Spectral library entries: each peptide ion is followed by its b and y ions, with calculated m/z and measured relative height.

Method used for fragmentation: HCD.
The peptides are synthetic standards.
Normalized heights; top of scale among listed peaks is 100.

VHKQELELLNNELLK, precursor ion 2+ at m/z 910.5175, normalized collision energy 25
237.135 56 b2+
260.197 7 y2+
365.230 32 b3+
373.281 7 y3+
493.288 20 b4+
622.331 10 b5+
724.381 9 b12++
730.409 23 y6+
735.415 19 b6+
780.923 29 b13++
792.454 100 y13++
837.465 47 b14++
843.493 10 y7+
860.983 45 y14++
864.457 28 b7+
956.578 26 y8+
977.541 23 b8+
1085.620 27 y9+
1090.625 24 b9+
1198.704 22 y10+
1327.747 24 y11+
1455.805 21 y12+
1583.900 12 y13+

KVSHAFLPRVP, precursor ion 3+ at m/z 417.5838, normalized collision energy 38
116.071 32 y1+
186.124 3 y3++
215.139 7 y2+
226.634 13 b4++
228.171 3 b2+
234.650 5 y4++
262.153 4 b5++
371.240 15 y3+
452.262 18 b4+
468.293 100 y4+
523.299 9 b5+
581.377 26 y5+
728.445 28 y6+
799.482 26 y7+

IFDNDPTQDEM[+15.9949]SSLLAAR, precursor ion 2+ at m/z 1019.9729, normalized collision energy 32
175.119 32 y1+
246.156 56 y2+
261.160 47 b2+
317.193 100 y3+
376.187 23 b3+
430.277 53 y4+
490.230 10 b4+
543.361 23 y5+
605.257 66 b5+
618.798 4 y11++
630.393 26 y6+
669.322 4 y12++
702.309 1 b6+
717.425 40 y7+
717.848 88 y13++
775.362 7 y14++
803.357 7 b7+
832.383 1 y15++
864.461 23 y8+
931.416 7 b8+
963.431 2 y17++
993.503 35 y9+
1108.530 60 y10+
1236.589 21 y11+
1337.637 13 y12+
1434.689 73 y13+
1549.716 6 y14+
1663.759 2 y15+

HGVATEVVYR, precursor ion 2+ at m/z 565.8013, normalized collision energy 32
175.119 19 y1+
195.088 95 b2+
294.156 42 b3+
338.182 4 y2+
347.680 1 b7++
365.193 15 b4+
397.214 1 b8++
437.251 5 y3+
466.241 2 b5+
536.319 14 y4+
595.283 6 b6+
665.362 9 y5+
694.352 6 b7+
766.409 23 y6+
793.420 6 b8+
837.446 64 y7+
936.515 44 y8+
956.484 2 b9+
993.536 100 y9+

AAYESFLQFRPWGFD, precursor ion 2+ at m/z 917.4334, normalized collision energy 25
306.145 31 b3+
435.187 26 b4+
522.219 26 b5+
621.267 78 y5+
669.288 27 b6+
777.368 75 y6+
777.380 75 b13++
782.372 42 b7+
850.915 34 b14++
910.430 23 b8+
924.436 100 y7+
1052.495 83 y8+
1165.579 69 y9+
1213.600 90 b10+
1312.647 43 y10+
1399.679 54 y11+